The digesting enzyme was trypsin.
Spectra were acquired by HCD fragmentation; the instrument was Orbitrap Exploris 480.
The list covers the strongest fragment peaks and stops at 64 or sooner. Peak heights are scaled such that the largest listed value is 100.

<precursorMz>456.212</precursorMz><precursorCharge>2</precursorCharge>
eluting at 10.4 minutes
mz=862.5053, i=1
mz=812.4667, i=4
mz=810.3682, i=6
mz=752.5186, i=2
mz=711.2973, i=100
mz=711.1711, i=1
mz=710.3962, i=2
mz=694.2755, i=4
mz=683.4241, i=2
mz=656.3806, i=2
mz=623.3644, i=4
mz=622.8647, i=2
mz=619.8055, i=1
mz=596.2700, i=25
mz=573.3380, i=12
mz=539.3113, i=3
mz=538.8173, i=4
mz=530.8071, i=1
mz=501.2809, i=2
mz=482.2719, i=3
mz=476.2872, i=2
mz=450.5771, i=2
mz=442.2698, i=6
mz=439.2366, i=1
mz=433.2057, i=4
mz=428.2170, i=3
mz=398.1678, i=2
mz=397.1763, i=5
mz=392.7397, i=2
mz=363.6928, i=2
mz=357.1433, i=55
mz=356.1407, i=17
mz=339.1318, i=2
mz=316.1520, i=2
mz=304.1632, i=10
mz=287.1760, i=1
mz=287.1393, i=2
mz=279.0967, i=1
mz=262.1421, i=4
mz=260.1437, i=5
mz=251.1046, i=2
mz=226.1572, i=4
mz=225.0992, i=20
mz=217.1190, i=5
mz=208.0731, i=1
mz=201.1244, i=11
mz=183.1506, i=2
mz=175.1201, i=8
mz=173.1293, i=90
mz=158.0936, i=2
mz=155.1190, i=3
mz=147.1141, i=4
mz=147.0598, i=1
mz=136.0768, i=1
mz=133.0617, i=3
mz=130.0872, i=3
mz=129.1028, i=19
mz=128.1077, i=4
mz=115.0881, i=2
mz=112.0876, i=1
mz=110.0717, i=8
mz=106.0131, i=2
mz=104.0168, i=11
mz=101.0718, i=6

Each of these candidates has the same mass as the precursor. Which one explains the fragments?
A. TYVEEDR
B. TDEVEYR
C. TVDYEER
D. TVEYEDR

TVDYEER (C).

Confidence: secure
Annotated peaks: 112.0876 -> imm(R-NH3), 136.0768 -> imm(Y), 158.0936 -> y1-NH3, 173.1293 -> a2, 175.1201 -> y1, 201.1244 -> b2, 251.1046 -> internal-DY-CO, 279.0967 -> internal-DY, 287.1393 -> y2-NH3, 304.1632 -> y2, 316.1520 -> b3, 397.1763 -> y6-NH3++, 433.2057 -> y3, 596.2700 -> y4, 694.2755 -> y5-NH3, 711.2973 -> y5, 810.3682 -> y6